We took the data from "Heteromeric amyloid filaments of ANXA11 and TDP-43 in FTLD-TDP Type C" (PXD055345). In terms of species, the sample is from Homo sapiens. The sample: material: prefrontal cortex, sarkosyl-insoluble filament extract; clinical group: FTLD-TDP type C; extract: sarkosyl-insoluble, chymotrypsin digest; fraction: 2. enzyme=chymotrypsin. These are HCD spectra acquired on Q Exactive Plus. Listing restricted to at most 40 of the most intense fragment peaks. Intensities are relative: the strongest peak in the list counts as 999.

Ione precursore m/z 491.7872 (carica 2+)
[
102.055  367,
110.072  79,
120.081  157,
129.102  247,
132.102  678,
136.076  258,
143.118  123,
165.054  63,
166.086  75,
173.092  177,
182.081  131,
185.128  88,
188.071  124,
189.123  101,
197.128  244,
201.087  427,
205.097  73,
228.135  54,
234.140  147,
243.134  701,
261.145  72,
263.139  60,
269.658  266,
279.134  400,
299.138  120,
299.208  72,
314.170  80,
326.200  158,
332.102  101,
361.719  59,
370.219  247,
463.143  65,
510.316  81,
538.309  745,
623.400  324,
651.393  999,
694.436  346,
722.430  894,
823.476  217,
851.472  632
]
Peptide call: RVNPALAEL
Probability: 0.99
Modified residues: none | Precursor mass error: -0.9 ppm | Cleavages seen: 6 of 8 | Protein match: Ribonuclease inhibitor (RNH1, P13489) | Location: 53-61 | Observed mass: 981.560 Da | Residues whose order the peaks leave open: R1-N3
Peak annotations: 102.06: Imm-E, 132.10: y1, 173.09: internal AE-CO, 185.13: internal AL, 201.09: internal AE, 234.14: b4^2+, 243.13: y2-H2O, 261.15: y2, 269.66: b5^2+, 314.17: y3-H2O, 326.20: b6^2+, 361.72: b7^2+, 370.22: b3, 510.32: a5, 538.31: b5, 623.40: a6, 651.39: b6, 694.44: a7, 722.43: b7, 823.48: a8, 851.47: b8